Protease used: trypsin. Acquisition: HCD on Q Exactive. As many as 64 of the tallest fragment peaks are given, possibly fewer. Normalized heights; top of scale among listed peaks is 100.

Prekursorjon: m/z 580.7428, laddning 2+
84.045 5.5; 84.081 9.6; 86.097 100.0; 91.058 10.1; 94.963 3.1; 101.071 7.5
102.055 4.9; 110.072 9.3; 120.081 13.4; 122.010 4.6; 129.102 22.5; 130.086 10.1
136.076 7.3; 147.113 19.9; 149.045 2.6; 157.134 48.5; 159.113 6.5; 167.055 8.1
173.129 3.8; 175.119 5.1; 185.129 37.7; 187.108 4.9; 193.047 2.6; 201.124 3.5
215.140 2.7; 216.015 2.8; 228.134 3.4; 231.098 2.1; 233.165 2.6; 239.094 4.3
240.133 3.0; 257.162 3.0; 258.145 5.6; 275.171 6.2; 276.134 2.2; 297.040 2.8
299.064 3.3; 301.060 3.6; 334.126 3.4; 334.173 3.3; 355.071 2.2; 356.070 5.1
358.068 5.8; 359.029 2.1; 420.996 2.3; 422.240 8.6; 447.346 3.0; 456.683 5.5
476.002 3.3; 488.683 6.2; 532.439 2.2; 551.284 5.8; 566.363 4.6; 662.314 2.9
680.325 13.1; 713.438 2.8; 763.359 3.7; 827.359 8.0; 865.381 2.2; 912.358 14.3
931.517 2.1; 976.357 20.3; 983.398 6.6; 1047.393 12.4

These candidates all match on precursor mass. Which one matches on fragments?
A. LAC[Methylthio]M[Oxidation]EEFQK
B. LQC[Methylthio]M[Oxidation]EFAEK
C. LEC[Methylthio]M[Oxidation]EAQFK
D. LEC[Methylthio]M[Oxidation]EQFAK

Choice A, LAC[Methylthio]M[Oxidation]EEFQK.

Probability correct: 99%
Identified fragments:
imm L/I: 86.097
a2: 157.134
b2: 185.129
y1-H2O: 129.102
y7: 976.357
y1: 147.113
y7-CH4SO: 912.358
imm F: 120.081
y5: 680.325
y8: 1047.393
y1-NH3: 130.086
imm K-NH3: 84.081
y3: 422.240
y6: 827.359
imm Q: 101.071
y8-CH4SO: 983.398
y7(2+): 488.683
y2: 275.171
y4: 551.284
y2-NH3: 258.145
imm E-H2O: 84.045
y7-CH4SO(2+): 456.683
imm E: 102.055
y6-CH4SO: 763.359
b3: 334.126
y2-H2O: 257.162
y5-H2O: 662.314
C[Methylthio]M[Oxidation] internal: 297.040
FQ internal: 276.134